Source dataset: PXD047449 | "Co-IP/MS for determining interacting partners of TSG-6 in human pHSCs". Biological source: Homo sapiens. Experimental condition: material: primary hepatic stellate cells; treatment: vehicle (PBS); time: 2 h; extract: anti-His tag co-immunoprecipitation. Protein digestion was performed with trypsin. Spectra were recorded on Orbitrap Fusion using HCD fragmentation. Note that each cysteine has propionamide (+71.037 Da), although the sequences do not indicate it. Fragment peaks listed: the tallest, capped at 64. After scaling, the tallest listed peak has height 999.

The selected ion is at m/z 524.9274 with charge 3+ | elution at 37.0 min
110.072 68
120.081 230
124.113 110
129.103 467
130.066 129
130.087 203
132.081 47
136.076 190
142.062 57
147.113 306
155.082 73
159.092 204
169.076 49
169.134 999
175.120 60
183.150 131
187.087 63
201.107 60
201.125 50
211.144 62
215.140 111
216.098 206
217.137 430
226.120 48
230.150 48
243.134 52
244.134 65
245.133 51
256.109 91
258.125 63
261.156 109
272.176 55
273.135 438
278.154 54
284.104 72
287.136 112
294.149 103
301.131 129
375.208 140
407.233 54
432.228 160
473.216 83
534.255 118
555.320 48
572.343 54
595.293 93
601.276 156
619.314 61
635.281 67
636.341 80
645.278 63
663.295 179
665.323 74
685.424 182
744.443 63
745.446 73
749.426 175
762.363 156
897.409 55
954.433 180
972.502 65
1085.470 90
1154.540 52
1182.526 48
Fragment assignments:
* 129.103 = y1-18
* 147.113 = y1
* 216.098 = b2
* 159.092 = Imm-W
* 130.087 = y1-17
* 663.295 = y6
* 601.276 = b5
* 762.363 = y7
* 534.255 = y5
* 287.136 = b3
* 261.156 = y2
* 473.216 = b4
* 972.502 = y9
* 187.087 = y3-17^2
Putative IDs: {"SQAWQPLVEGSENK": "99%"}
Modifications: none; Elemental formula: C68H105N19O24; Precursor mass error: +1.5 ppm; Backbone bonds with an ion: 9 of 13; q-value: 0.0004; Protein match: Supervillin (SVIL, O95425); Protein's organism: Homo sapiens; Neutral mass: 1571.760 Da; Order not shown by the fragments: S1-Q2, P6-L7, G10-E12